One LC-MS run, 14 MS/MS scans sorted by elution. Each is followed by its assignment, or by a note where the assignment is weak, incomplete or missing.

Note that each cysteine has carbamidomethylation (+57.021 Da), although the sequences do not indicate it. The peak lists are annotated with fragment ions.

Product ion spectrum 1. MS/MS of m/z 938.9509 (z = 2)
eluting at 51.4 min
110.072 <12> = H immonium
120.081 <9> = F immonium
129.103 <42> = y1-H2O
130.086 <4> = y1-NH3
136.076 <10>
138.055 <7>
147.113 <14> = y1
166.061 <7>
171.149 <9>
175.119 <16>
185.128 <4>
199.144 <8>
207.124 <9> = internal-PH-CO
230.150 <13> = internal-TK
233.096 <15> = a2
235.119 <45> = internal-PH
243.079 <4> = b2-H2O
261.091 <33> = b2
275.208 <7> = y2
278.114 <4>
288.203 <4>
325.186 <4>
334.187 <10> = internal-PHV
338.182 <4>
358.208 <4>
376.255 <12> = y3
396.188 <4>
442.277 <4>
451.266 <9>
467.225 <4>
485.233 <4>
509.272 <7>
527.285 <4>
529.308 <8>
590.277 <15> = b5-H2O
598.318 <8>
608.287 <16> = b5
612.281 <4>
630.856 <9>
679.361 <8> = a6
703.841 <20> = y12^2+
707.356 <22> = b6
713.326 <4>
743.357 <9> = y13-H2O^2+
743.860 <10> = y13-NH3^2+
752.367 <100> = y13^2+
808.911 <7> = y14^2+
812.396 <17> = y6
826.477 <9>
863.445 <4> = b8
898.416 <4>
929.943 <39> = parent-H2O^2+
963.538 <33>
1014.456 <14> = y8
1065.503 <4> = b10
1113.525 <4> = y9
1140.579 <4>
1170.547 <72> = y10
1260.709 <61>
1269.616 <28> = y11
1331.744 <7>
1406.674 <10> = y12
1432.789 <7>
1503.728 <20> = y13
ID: EMLPHVGVSDFCETKK
Est. probability: 99%
Protein match: DNA-directed RNA polymerase II subunit RPB2 (POLR2B, P30876)
Looks chimeric with: IASATTAPSIPSHLSPGLR (2+, m/z 938.52): y1 175.119, b2 185.128, y2 288.203, y4 442.277, y5 529.308, y9 963.538, y12 1260.709, y13 1331.744, y14 1432.789

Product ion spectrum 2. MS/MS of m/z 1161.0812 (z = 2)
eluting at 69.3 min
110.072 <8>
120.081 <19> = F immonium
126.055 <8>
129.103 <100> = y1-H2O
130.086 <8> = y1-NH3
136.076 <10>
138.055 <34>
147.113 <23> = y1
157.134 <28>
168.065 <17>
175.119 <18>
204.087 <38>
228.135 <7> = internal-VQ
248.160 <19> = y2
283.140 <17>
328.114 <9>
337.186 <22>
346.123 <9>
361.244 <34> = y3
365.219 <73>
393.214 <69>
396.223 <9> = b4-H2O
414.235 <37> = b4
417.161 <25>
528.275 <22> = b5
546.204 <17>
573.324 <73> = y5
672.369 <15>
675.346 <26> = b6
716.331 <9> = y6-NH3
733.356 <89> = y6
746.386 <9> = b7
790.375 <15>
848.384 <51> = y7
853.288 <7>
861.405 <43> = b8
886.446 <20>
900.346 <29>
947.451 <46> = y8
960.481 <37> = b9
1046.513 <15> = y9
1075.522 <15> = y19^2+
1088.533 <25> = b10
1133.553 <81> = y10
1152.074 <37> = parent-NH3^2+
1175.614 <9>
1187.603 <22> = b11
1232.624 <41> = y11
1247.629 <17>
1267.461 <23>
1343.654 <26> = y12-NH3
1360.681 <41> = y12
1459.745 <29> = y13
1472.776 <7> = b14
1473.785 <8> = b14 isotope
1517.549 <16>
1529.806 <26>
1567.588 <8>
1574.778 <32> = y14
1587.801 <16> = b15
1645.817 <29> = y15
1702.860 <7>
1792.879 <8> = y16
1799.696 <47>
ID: GLKDNFADVQVSVVDCPDLTK selected as M+1
Est. probability: 90%
Protein match: Ester hydrolase C11orf54 (C11orf54, Q9H0W9)

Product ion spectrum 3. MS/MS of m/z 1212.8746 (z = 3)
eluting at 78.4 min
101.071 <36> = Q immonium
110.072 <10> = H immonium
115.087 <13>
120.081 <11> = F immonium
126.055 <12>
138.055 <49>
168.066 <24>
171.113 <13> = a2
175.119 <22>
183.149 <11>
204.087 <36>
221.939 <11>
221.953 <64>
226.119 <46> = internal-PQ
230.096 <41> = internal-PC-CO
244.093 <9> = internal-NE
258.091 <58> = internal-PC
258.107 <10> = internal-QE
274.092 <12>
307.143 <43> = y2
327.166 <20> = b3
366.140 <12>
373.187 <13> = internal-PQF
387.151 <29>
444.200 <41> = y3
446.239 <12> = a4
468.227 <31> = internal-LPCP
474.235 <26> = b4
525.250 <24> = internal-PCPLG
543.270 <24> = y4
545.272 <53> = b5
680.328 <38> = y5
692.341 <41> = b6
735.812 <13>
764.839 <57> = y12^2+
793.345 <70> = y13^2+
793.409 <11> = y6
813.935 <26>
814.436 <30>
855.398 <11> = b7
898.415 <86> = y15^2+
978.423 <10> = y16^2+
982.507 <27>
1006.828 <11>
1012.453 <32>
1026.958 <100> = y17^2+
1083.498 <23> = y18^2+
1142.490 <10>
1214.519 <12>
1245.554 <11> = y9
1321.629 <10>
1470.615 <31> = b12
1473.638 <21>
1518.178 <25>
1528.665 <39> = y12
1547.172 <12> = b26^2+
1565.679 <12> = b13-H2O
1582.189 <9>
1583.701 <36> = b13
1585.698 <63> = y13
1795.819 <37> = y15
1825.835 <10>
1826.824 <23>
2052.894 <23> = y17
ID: TPQFAFYNEDQELPCPLGPGECYELHVHCK selected as M+1
Est. probability: 90%
Protein match: Helicase MOV-10 (MOV10, Q9HCE1)

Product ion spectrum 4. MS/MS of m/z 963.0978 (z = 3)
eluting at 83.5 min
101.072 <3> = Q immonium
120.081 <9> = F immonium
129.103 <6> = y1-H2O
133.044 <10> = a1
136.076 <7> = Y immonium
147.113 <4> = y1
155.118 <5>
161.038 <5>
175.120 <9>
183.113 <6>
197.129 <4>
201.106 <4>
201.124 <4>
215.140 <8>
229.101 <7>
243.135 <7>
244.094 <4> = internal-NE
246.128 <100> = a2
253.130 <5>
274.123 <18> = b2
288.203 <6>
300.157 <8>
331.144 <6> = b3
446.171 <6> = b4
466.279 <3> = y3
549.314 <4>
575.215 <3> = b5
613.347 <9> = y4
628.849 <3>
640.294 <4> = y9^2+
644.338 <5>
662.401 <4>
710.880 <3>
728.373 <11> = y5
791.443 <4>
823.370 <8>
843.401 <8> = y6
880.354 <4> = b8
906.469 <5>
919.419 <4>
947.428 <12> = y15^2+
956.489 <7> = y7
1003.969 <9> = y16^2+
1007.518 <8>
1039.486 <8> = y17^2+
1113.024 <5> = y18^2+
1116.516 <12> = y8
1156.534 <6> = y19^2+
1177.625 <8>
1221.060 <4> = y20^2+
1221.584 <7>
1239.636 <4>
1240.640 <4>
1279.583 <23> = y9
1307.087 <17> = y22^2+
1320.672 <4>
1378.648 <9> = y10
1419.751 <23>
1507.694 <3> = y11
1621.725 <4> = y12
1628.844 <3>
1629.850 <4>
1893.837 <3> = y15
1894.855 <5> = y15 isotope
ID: CIGDESFALGSQNEVYCLDDFYRK selected as M+1
Est. probability: 90%
Protein match: Filamin-binding LIM protein 1 (FBLIM1, Q8WUP2)

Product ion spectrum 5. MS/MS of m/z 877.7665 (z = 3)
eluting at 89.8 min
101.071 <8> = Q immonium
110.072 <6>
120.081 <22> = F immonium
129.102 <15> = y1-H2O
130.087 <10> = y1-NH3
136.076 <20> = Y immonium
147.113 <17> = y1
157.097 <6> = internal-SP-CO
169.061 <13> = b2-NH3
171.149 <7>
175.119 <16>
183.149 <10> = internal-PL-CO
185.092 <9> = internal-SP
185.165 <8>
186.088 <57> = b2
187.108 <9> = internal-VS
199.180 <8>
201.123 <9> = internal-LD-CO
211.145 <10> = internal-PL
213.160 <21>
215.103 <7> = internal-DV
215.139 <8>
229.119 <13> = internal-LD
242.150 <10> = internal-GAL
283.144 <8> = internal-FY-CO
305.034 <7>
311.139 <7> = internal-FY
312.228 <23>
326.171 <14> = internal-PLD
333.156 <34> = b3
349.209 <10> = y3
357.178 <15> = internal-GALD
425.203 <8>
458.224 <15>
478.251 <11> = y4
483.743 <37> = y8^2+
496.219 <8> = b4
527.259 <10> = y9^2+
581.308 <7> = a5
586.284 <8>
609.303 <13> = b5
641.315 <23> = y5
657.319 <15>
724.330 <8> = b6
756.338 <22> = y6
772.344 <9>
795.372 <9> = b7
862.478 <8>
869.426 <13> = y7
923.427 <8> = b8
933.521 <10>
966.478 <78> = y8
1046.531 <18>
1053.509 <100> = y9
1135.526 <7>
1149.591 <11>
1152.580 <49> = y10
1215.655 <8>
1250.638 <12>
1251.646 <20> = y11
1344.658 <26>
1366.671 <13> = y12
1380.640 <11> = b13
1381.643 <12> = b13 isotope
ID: GQFYLDAQTGALDVVSPLDYETTK
Est. probability: 99%
Protein match: Cadherin EGF LAG seven-pass G-type receptor 2 (CELSR2, Q9HCU4)

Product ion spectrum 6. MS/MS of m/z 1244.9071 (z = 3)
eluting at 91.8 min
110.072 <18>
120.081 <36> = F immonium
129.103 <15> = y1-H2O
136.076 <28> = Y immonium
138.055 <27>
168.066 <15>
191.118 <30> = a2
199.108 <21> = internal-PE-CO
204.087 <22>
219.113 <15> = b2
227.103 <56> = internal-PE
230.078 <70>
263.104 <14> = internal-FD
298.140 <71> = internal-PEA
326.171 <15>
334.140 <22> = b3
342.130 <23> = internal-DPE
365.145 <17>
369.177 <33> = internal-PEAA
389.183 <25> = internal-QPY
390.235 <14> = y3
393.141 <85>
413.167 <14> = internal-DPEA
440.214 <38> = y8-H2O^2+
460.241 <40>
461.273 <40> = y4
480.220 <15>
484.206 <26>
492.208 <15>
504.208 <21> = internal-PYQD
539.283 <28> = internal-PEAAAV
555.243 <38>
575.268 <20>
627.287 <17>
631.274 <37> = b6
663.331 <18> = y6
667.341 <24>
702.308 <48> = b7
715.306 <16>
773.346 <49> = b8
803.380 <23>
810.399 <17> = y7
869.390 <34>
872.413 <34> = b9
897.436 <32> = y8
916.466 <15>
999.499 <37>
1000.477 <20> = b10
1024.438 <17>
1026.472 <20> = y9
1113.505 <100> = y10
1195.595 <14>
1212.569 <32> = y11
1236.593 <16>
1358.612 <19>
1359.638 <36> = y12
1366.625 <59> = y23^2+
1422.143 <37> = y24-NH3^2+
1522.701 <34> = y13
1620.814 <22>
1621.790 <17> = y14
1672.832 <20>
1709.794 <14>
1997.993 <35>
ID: AFDPEAAAVQPYQDQTYQSVYFVSESFSDAKDK selected as M+1
Est. probability: 90%
Protein match: Tyrosine 3-monooxygenase (TH, P07101)

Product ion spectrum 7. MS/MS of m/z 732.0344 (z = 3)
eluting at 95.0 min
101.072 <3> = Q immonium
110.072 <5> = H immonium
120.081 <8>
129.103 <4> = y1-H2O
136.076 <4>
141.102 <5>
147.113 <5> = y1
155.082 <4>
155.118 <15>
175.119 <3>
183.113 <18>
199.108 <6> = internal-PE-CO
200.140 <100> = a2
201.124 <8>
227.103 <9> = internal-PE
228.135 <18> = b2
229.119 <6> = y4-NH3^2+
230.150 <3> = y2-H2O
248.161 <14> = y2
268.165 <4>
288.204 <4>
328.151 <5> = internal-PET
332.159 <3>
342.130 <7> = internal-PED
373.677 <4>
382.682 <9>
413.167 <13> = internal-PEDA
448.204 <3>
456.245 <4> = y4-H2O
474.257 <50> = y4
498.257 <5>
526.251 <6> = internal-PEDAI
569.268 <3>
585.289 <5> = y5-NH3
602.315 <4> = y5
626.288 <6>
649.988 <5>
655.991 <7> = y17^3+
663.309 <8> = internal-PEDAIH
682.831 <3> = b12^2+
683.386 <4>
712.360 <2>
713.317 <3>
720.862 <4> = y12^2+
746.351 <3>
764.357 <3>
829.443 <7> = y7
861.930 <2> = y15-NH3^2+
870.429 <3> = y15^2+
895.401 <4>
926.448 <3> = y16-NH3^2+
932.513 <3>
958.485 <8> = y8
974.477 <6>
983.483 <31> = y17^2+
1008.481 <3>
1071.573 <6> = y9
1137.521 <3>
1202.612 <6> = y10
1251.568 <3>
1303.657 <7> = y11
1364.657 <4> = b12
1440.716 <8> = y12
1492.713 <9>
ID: NLPEDAIHTMIENLQPETK selected as M+1
Est. probability: 90%
Protein match: Collagen alpha-1(XII) chain (COL12A1, Q99715)

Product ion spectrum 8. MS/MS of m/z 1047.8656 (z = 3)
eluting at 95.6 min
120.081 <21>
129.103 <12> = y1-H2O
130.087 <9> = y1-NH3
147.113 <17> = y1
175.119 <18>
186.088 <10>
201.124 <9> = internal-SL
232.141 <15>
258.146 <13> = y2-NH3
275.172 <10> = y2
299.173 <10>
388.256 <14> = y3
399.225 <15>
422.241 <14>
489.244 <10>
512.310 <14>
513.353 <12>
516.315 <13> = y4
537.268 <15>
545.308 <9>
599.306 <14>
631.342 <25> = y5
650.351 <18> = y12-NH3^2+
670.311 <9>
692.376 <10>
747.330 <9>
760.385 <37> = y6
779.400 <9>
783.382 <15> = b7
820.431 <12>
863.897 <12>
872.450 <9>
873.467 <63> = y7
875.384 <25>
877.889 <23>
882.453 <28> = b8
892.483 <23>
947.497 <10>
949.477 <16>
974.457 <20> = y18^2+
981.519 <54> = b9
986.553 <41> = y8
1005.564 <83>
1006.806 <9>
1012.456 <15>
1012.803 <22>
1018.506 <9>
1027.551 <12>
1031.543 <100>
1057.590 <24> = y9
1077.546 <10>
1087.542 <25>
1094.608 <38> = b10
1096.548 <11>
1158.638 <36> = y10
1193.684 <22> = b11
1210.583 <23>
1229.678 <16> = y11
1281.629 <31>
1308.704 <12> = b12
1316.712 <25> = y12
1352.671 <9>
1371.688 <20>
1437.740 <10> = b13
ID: VNSLTHMVVIVDENSGESATAILEDQLQK selected as M+1
Est. probability: 90%
Protein match: Utrophin (UTRN, P46939)

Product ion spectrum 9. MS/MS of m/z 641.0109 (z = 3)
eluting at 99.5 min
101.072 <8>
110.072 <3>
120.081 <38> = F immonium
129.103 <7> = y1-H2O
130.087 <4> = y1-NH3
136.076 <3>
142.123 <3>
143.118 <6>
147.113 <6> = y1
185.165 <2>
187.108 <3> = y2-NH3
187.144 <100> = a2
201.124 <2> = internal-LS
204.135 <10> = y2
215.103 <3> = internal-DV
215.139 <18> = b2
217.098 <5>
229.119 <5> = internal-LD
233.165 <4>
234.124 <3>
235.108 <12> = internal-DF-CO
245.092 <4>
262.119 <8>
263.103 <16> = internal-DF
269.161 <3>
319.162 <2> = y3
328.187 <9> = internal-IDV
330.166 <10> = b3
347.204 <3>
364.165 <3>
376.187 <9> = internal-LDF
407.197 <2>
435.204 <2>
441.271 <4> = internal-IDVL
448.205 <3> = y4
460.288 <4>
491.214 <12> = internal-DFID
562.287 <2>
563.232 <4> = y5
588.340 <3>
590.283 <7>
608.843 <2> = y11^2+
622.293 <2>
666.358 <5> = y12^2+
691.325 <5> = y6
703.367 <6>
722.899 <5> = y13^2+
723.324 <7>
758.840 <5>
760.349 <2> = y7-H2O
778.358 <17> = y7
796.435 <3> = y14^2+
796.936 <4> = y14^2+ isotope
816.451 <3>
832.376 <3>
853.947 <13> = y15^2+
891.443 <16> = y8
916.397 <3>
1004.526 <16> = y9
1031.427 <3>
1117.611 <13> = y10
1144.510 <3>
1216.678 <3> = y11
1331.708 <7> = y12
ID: TLDFIDVLLLSKDEDGK
Est. probability: 90%

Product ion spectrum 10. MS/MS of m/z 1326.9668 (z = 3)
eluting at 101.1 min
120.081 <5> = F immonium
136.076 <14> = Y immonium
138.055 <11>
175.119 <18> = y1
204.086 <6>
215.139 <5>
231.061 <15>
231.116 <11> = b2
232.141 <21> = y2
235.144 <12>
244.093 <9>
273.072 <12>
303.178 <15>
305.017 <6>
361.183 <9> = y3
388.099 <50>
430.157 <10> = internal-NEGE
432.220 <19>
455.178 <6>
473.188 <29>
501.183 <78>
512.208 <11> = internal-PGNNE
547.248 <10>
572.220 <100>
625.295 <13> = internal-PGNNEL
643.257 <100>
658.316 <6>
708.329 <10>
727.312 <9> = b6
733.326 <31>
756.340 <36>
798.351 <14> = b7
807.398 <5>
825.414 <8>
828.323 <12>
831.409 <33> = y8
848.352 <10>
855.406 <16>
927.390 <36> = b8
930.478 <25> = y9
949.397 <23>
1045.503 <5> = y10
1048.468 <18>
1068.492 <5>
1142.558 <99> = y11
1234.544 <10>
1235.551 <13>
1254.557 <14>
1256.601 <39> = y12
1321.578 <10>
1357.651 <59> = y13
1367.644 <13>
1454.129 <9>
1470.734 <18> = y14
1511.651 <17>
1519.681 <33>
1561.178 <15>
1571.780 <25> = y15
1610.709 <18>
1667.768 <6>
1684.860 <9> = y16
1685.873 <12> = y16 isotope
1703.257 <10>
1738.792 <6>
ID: VMYDFAAEPGNNELTVNEGEIITITNPDVGGGWLEGR selected as M+1
Est. probability: 75%
Alternative assignments: anything else (confidence 25%)

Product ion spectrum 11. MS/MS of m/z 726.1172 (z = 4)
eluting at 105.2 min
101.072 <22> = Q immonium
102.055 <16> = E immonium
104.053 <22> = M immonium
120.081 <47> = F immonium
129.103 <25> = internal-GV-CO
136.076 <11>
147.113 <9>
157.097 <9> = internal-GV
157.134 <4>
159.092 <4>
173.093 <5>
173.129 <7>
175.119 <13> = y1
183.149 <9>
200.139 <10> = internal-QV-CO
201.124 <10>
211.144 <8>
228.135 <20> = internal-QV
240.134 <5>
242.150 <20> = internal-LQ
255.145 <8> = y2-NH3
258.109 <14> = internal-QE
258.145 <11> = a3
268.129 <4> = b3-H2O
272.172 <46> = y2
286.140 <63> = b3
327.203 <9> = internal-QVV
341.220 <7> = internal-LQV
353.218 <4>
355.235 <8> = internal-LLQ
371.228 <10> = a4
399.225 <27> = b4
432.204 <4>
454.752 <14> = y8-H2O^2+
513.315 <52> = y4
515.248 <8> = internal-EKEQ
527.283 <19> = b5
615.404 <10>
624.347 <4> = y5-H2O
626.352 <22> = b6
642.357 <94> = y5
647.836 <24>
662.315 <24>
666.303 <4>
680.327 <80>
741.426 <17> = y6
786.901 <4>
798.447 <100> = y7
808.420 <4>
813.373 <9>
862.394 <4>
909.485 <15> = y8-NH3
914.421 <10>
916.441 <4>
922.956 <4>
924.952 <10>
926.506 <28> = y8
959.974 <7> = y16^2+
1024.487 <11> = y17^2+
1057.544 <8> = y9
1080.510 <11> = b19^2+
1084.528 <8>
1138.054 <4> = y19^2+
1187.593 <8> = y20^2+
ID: GDLLQVVQEAFEKEQEMQGVELQPR selected as M+1
Est. probability: 90%
Protein match: Pericentrin (PCNT, O95613)

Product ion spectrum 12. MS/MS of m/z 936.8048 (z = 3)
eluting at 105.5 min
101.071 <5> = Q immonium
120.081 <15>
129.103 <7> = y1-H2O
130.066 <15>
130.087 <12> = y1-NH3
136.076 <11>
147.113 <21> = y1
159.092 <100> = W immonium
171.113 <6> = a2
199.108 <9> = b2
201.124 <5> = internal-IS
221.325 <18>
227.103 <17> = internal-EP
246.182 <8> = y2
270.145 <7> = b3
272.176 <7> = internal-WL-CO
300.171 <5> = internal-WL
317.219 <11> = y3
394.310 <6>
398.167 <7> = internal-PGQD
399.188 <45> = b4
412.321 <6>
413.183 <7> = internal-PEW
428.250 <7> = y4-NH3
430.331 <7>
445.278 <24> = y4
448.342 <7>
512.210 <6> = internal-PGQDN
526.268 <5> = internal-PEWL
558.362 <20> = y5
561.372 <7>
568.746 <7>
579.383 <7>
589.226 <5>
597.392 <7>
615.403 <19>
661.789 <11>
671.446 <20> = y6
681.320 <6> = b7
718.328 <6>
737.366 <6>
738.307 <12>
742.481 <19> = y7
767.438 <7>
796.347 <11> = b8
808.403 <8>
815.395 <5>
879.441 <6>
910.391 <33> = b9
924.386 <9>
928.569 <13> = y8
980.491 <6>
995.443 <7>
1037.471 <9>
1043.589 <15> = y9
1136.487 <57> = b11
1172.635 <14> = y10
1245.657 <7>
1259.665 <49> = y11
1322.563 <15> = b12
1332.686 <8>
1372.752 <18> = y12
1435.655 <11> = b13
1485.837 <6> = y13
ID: PTAEPGQDNPEWLISEDWALLQAVK selected as M+1
Est. probability: 90%
Protein match: E1A-binding protein p400 (EP400, Q96L91)

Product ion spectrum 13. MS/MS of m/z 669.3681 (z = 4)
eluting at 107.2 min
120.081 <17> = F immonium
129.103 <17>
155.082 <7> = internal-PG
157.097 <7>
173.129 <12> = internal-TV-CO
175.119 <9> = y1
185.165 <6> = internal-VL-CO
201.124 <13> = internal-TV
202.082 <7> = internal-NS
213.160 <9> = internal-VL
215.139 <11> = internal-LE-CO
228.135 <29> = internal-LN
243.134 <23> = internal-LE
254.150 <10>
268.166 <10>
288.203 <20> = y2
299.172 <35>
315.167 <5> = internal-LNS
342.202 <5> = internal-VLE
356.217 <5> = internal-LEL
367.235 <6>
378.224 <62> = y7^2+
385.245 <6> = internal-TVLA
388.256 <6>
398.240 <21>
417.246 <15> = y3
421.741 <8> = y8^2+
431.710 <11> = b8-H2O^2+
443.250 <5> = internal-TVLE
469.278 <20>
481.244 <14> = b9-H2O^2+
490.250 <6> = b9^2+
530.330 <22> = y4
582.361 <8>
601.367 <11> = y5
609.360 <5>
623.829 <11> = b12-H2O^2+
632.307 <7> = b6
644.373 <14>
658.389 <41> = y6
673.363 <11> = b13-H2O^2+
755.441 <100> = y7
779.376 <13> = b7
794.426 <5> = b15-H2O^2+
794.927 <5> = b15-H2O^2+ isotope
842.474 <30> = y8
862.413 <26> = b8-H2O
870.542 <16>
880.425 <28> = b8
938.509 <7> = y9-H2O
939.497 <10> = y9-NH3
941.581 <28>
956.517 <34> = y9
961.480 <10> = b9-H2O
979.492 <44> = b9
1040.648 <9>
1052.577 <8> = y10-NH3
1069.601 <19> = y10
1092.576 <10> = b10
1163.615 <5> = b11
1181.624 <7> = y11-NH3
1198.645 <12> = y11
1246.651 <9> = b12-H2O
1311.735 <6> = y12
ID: KLDSMGFTVLATVLELNSPGAIELR
Est. probability: 99%
Protein match: 11-beta-hydroxysteroid dehydrogenase type 2 (HSD11B2, P80365)

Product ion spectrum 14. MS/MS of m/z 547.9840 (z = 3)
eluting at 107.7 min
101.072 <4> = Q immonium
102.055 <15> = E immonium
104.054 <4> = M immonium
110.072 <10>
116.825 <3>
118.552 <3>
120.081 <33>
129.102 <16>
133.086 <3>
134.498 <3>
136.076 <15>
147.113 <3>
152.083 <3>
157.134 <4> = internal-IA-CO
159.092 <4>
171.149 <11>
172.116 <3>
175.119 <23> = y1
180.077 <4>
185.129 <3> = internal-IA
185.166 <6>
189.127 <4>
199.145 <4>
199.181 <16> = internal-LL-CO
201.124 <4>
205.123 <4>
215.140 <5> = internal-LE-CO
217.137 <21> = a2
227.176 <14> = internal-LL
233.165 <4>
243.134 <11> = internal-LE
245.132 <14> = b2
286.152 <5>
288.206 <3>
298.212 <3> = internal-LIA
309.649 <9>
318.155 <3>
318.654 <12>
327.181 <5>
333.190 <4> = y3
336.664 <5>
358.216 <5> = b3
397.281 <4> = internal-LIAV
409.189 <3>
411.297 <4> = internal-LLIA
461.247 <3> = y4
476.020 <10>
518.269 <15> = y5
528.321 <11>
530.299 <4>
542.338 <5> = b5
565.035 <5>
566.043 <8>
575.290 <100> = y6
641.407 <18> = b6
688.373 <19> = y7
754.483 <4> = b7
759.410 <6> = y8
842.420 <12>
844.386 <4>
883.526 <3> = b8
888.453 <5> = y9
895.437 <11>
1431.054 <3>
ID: MLLIAVLEAIGGQASR
Est. probability: 99%
Protein match: Importin-13 (IPO13, O94829)

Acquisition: The material is from Homo sapiens. Sample details: material: kidney tissue; method: LC-MS/MS, Q Exactive HF. Enzyme used for proteolysis: trypsin. Fragment ions were generated by HCD.